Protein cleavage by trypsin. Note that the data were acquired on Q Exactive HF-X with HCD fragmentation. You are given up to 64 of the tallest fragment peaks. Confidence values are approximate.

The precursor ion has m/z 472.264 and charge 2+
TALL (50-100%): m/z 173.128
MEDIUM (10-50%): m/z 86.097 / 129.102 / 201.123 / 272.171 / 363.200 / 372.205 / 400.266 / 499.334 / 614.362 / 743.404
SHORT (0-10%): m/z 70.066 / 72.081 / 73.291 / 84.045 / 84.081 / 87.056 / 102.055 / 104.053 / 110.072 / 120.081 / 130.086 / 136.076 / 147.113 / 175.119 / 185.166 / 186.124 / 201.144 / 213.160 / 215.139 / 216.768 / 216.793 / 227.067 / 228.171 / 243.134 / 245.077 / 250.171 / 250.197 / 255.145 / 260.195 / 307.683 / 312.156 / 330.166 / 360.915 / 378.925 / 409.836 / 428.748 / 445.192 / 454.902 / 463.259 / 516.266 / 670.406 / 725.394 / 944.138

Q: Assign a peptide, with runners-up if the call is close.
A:
1. SLEDVKPR: 99%

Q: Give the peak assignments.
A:
  173.128 a2
  201.123 b2
  743.404 y6
  499.334 y4
  614.362 y5
  272.171 y2
  372.205 y6^2
  363.200 y6-18^2
  400.266 y3
  86.097 Imm-L/I
  428.748 y7^2
  250.171 y4^2
  84.081 Imm-K-17
  175.119 y1
  445.192 b4
  307.683 y5^2
  102.055 Imm-E
  725.394 y6-18
  215.139 internal LE-28
  243.134 internal LE
  245.077 internal ED
  228.171 internal VK
  330.166 b3
  72.081 Imm-V
  255.145 y2-17
  463.259 p-18^2
  70.066 Imm-P
  84.045 Imm-E-18
  227.067 internal ED-18
  312.156 b3-18

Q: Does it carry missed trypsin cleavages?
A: None.

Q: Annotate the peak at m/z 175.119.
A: The peak at m/z 175.119 is the ion y1, which here means the last residue (R), charge 1+.

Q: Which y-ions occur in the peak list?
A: y1, y2, y3, y4, y5, y6 and y7.